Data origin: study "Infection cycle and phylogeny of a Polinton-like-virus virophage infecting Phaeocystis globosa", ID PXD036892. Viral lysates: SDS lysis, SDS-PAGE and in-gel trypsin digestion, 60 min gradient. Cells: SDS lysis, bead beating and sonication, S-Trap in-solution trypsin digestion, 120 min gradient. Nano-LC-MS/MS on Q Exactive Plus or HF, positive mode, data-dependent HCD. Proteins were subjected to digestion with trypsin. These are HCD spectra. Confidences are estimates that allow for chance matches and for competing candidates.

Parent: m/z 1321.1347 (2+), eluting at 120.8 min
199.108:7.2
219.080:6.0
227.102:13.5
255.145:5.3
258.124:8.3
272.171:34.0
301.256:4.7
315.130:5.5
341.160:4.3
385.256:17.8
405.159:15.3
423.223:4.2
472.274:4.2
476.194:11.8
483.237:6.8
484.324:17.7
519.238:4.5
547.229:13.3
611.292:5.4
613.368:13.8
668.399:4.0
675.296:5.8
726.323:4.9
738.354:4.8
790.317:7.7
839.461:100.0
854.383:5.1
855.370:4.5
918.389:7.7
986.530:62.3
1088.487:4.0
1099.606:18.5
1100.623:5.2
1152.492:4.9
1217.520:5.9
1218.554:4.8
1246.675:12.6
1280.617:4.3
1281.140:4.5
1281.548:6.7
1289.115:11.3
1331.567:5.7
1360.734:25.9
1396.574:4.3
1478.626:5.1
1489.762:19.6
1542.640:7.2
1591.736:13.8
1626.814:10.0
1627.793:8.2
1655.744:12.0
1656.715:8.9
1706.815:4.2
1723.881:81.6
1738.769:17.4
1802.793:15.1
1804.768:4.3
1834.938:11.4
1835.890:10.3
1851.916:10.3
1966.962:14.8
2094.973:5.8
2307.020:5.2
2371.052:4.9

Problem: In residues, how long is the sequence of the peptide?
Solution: A total of 22 residues.

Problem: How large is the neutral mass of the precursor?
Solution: Computed: 2640.255 Da. Method: (m/z − 1.00728) × 2.

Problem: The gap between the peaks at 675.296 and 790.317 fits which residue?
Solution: With a residue mass of 115.027, aspartate (D) matches the gap of 115.021.

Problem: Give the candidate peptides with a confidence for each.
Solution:
#1 AWM(+15.99)AAQDQPHENFIFPEEVLPR 99%

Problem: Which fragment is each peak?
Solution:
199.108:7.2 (int. PE-CO)
219.080:6.0 (int. M(+15.99)A)
227.102:13.5 (int. PE)
255.145:5.3 (y2-NH3)
258.124:8.3 (b2)
272.171:34.0 (y2)
301.256:4.7 (unassigned)
315.130:5.5 (int. AQD)
341.160:4.3 (b3-CH4SO)
385.256:17.8 (y3)
405.159:15.3 (b3)
423.223:4.2 (unassigned)
472.274:4.2 (unassigned)
476.194:11.8 (b4)
483.237:6.8 (b5-CH4SO)
484.324:17.7 (y4)
519.238:4.5 (a5)
547.229:13.3 (b5)
611.292:5.4 (b6-CH4SO)
613.368:13.8 (y5)
668.399:4.0 (unassigned)
675.296:5.8 (b6)
726.323:4.9 (b7-CH4SO)
738.354:4.8 (int. PHENFI)
790.317:7.7 (b7)
839.461:100.0 (y7)
854.383:5.1 (b8-CH4SO)
855.370:4.5 (unassigned)
918.389:7.7 (b8)
986.530:62.3 (y8)
1088.487:4.0 (b10-CH4SO)
1099.606:18.5 (y9)
1100.623:5.2 (unassigned)
1152.492:4.9 (b10)
1217.520:5.9 (unassigned)
1218.554:4.8 (unassigned)
1246.675:12.6 (y10)
1280.617:4.3 (unassigned)
1281.140:4.5 (unassigned)
1281.548:6.7 (b11)
1289.115:11.3 (unassigned)
1331.567:5.7 (b12-CH4SO)
1360.734:25.9 (y11)
1396.574:4.3 (unassigned)
1478.626:5.1 (unassigned)
1489.762:19.6 (y12)
1542.640:7.2 (b13)
1591.736:13.8 (b14-CH4SO)
1626.814:10.0 (y13)
1627.793:8.2 (unassigned)
1655.744:12.0 (b14)
1656.715:8.9 (unassigned)
1706.815:4.2 (unassigned)
1723.881:81.6 (y14)
1738.769:17.4 (unassigned)
1802.793:15.1 (b15)
1804.768:4.3 (unassigned)
1834.938:11.4 (y15-NH3)
1835.890:10.3 (unassigned)
1851.916:10.3 (y15)
1966.962:14.8 (y16)
2094.973:5.8 (unassigned)
2307.020:5.2 (unassigned)
2371.052:4.9 (unassigned)

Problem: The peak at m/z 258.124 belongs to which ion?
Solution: m/z 258.124 is b2: the first 2 residues (AW), charge 1+.

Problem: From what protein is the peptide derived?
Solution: Photosystem II D2 protein (psbD, G9FIC0, Phaeocystis antarctica), residues 326 to 347; it is shared, with other genes numbering 1.

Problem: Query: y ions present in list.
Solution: y2, y3, y4, y5, y7, y8, y9, y10, y11, y12, y13, y14, y15 and y16.